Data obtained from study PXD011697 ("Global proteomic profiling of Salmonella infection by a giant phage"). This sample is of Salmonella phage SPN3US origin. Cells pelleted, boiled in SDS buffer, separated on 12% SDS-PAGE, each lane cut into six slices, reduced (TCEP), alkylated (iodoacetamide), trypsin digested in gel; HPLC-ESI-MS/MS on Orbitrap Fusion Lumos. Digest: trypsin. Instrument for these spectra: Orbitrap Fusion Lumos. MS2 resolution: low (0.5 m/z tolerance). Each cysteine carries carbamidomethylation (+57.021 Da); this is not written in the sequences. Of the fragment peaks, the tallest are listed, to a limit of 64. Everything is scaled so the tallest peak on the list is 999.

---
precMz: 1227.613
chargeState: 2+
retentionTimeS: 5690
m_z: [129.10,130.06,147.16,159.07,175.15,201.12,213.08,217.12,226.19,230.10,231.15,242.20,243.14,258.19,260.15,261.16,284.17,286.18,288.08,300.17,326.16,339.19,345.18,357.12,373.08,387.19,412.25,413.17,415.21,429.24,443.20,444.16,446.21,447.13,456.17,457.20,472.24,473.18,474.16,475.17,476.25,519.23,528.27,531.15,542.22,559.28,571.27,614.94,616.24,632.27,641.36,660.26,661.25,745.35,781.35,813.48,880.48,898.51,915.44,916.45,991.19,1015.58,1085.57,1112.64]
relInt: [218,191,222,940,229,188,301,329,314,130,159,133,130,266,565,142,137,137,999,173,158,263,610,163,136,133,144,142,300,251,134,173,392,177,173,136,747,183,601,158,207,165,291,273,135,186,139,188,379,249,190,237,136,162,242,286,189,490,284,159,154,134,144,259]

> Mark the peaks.
mz,ion
147.16,y1
260.15,y2
472.24,y4
559.28,y5
616.24,y6
745.35,y7
915.44,y9
1085.57,y11
991.19,y18^2
217.12,b2
288.08,b3
474.16,b4
660.26,b5
129.10,y1-18
242.20,y2-18
542.22,y5-17
456.17,b4-18
446.21,a4
632.27,a5
159.07,imm. W
473.18,y4 13C
475.17,b4 13C
916.45,y9 13C

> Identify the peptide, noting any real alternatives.
  SEAWWPQLHSFAVGLEGSPDLK 0.99

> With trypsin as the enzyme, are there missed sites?
No.